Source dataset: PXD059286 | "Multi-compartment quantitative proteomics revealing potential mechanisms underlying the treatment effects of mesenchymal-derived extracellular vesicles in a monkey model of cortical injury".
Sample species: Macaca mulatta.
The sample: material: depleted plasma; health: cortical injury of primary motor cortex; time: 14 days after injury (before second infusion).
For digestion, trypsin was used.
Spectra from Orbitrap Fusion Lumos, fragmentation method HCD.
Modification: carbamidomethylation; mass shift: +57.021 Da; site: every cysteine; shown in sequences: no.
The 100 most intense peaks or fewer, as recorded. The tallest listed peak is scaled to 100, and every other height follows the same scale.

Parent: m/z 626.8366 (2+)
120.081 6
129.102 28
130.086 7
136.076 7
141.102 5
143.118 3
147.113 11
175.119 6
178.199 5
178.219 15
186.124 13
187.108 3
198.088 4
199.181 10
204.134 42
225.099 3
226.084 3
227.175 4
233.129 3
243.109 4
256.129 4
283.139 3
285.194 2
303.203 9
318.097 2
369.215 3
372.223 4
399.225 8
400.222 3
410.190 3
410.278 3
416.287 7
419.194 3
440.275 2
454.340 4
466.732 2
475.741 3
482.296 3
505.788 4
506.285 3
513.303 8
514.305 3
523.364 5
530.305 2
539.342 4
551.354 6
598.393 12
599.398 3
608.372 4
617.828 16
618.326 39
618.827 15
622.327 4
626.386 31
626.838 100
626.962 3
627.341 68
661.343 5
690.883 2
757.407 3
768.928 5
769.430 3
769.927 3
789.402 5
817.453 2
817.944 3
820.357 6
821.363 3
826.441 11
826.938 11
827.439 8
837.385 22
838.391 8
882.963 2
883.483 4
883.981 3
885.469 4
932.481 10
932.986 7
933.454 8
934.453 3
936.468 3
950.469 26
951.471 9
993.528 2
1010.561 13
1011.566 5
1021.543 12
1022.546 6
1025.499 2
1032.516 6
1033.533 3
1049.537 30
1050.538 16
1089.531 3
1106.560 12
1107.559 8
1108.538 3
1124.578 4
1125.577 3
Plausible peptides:
* QNPRPEDLVGK | 99%
Modified residues: none; Chemical formula: C53H89N17O18; Matched intensity: 66%; Backbone bonds with an ion: 6 of 10; Observed mass: 1251.659 Da; Specificity: one end was not made by the enzyme
Identified fragments: precursor^2+ (626.84) | precursor^2+ isotope (627.34) | y2 (204.13) | precursor-17^2+ (618.33) | b9 (1049.54) | y1-18 (129.10) | b8 (950.47) | b7 (837.39) | precursor-18^2+ (617.83) | b9 isotope (1050.54) | precursor-17^2+ isotope (618.83) | y2-18 (186.12) | y9 (1010.56) | a9 (1021.54) | b10 (1106.56) | y1 (147.11) | b8 isotope (951.47) | y3 (303.20) | b7 isotope (838.39) | y5-18 (513.30) | b10 isotope (1107.56) | y4 (416.29) | y1-17 (130.09) | b7-17 (820.36) | b9-17 (1032.52) | a9 isotope (1022.55) | y9 isotope (1011.57) | b2 (243.11) | y9^2+ (505.79) | y7 (757.41) | b7-17 isotope (821.36) | b7-18^2+ (410.19) | y2-17 (187.11) | y9^2+ isotope (506.29) | y5-18 isotope (514.31) | b2-18 (225.10) | b2-17 (226.08) | b10-17 (1089.53) | b8^2+ (475.74) | b7^2+ (419.19) | y3-18 (285.19) | b8-18^2+ (466.73) | y9-17 (993.53)